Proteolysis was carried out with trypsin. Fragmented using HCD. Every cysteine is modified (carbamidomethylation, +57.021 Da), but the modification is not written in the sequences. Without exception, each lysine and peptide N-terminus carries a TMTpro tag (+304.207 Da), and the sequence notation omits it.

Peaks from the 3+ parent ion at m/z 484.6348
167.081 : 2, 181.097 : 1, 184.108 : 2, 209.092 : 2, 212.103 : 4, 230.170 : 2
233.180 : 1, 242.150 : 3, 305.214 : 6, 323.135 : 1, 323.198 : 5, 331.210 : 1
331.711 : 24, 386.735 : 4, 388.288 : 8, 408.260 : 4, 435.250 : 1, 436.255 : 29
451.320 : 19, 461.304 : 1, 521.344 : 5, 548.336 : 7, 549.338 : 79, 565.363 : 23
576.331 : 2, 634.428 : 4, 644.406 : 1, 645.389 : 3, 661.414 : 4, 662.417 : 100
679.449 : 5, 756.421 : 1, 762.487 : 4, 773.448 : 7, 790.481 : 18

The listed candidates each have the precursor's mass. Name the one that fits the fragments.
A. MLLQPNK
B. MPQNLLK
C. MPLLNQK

Select A (MLLQPNK).

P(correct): 99%
Fragment matches: b3 (662.417), b2 (549.338), b1 (436.255), y3^2 (331.711), y2 (565.363), y1 (451.320), b4 (790.481), y2-NH3 (548.336), b4-NH3 (773.448), cleaved tag (305.214), y3-NH3^2 (323.198), a2 (521.344), a3 (634.428), internal-PN (212.103), a1 (408.260), a4 (762.487), internal-LQ (242.150), y3-NH3 (645.389), internal-PN-CO (184.108), b3-H2O (644.406)